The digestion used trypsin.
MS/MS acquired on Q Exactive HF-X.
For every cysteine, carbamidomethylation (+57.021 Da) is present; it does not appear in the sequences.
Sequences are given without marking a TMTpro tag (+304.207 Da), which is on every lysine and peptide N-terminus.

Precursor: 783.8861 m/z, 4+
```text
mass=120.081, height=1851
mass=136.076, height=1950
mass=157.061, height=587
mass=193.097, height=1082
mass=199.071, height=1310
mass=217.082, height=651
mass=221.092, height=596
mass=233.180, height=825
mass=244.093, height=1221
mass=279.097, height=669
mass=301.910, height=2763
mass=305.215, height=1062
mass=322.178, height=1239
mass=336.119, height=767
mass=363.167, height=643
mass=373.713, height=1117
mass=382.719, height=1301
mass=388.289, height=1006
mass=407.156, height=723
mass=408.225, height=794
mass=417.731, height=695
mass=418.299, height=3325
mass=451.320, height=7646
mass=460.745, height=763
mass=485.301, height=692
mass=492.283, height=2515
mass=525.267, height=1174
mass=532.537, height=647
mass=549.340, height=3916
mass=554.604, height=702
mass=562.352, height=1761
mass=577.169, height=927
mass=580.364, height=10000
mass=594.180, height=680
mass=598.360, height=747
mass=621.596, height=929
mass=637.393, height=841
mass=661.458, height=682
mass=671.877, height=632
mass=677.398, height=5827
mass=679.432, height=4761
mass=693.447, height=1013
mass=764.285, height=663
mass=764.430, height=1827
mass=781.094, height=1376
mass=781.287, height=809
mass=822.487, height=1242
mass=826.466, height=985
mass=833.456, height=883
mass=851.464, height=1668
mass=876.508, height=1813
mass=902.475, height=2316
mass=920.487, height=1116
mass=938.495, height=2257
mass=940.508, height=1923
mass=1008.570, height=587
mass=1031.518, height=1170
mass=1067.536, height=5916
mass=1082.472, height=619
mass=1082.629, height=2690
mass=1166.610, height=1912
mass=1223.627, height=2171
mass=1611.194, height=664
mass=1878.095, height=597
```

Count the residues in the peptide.
23 amino acid residues.

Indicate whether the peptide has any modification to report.
Yes, the peptide carries oxidation on M20.

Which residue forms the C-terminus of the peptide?
Lysine [K].

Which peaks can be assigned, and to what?
m/z 451.320: y(1)
m/z 580.364: y(2)
m/z 679.432: y(3)
m/z 826.466: y(4)
m/z 940.508: y(5)
m/z 418.299: b(1)
m/z 549.340: b(2)
m/z 677.398: b(3)
m/z 764.430: b(4)
m/z 851.464: b(5)
m/z 938.495: b(6)
m/z 1067.536: b(7)
m/z 1166.610: b(8)
m/z 1223.627: b(9)
m/z 562.352: y(2)-18
m/z 876.508: y(5)-64
m/z 833.456: b(5)-18
m/z 920.487: b(6)-18
m/z 193.097: internal GY-28
m/z 199.071: internal SE-18
m/z 217.082: internal SE
m/z 221.092: internal GY
m/z 244.093: internal AGD
m/z 279.097: internal YD
m/z 336.119: internal GYD
m/z 407.156: internal GYDA
m/z 120.081: imm F
m/z 136.076: imm Y
m/z 305.215: whole tag

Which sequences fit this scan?
1. IMQSSSEVGYDAMAGDFVNM[+15.9949]VEK - 0.99